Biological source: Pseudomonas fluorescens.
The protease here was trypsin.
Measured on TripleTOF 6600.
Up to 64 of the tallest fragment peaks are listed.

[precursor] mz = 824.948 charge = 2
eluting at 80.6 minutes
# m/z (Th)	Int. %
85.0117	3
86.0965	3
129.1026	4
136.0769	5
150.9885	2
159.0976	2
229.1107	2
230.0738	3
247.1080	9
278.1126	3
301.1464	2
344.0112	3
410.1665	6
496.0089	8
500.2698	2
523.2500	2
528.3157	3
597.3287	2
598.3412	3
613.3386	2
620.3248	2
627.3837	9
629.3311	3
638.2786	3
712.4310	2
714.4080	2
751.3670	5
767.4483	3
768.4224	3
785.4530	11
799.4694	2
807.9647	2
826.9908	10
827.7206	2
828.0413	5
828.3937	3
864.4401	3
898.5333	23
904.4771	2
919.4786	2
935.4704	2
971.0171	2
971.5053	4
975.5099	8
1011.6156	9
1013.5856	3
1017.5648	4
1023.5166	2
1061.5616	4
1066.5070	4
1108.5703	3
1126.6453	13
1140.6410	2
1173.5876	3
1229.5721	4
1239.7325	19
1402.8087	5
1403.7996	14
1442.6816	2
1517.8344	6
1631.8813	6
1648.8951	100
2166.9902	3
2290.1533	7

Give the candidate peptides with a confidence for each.
- VKTQAVSAIIDLYNN	99%

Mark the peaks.
mz,ion
247.1080,y2+
410.1665,y3+
523.2500,y4+
638.2786,y5+
751.3670,y6+
864.4401,y7+
935.4704,y8+
528.3157,b5+
627.3837,b6+
714.4080,b7+
785.4530,b8+
898.5333,b9+
1011.6156,b10+
1126.6453,b11+
1239.7325,b12+
1402.8087,b13+
230.0738,y2-NH3+
767.4483,b8-H2O+
768.4224,b8-NH3+
1648.8951,prec+
86.0965,L/I immonium
136.0769,Y immonium